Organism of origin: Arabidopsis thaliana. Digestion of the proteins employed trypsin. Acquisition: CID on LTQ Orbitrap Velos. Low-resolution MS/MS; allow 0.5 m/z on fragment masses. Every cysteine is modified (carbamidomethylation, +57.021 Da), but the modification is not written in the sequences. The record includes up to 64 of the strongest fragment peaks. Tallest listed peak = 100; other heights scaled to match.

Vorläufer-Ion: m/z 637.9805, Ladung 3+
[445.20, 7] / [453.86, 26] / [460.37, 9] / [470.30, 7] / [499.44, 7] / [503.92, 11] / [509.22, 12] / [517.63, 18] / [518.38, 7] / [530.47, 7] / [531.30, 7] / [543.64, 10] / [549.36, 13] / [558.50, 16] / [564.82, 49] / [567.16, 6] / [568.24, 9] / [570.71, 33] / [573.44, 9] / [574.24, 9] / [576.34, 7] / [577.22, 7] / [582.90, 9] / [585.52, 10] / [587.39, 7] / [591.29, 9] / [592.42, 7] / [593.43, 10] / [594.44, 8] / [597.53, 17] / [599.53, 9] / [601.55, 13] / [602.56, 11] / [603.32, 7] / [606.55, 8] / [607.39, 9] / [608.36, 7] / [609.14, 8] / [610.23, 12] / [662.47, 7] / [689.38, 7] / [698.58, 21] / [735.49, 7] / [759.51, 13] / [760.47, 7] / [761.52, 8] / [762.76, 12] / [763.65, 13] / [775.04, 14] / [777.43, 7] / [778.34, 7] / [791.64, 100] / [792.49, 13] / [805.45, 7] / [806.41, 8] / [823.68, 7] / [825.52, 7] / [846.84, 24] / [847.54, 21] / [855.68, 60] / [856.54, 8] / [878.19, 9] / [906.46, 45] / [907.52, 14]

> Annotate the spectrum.
- b9^2+, 503.92
- y4-H2O, 531.30
- y4, 549.36
- y14^3+, 570.71
- y5, 662.47
- y11^2+, 698.58
- b7, 777.43
- y13^2+, 791.64
- y14^2+, 855.68
- y7, 906.46
- y7 M+1, 907.52

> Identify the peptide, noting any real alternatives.
SDQGEM[Oxidation]LTKPFLELCK
Conf.: 0.99